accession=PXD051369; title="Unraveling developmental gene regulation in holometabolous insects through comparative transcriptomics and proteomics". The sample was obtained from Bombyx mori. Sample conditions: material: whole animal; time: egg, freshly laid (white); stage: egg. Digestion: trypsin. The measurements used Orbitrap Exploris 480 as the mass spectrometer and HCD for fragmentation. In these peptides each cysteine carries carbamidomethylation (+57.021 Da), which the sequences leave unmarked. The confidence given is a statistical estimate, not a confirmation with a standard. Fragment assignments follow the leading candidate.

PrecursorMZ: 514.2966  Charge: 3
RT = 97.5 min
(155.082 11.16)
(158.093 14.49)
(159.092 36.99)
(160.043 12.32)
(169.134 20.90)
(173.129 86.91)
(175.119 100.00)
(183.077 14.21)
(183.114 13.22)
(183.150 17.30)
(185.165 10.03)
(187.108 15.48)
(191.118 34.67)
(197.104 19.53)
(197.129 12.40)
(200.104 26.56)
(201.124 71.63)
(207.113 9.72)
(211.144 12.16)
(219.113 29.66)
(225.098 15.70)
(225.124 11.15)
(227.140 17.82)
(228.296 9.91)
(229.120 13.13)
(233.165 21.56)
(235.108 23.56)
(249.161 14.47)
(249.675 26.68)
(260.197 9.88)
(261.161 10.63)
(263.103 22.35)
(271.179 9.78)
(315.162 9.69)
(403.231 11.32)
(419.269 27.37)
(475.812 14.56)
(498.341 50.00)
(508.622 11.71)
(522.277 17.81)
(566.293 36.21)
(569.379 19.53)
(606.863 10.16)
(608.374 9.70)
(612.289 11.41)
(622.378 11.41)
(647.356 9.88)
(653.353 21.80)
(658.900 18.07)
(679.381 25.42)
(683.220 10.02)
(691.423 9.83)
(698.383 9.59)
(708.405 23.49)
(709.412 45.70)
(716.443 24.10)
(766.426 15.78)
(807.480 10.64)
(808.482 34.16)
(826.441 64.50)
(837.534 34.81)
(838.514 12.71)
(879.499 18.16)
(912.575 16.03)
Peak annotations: y1 175.119, y4 498.341, y4 2+ 249.675, y5 569.379, y6 716.443, y8 912.575, y10 2+ 608.374, b5 2+ 315.162, b9 2+ 522.277, y1-NH3 158.093, y2-NH3 271.179, b2-H2O 225.098, b5-NH3 612.289, p-NH3 3+ 508.622
Rank 1: QNT(-18.01)FRPVFAPLLR [50%]
Measured neutral mass: 1539.868 Da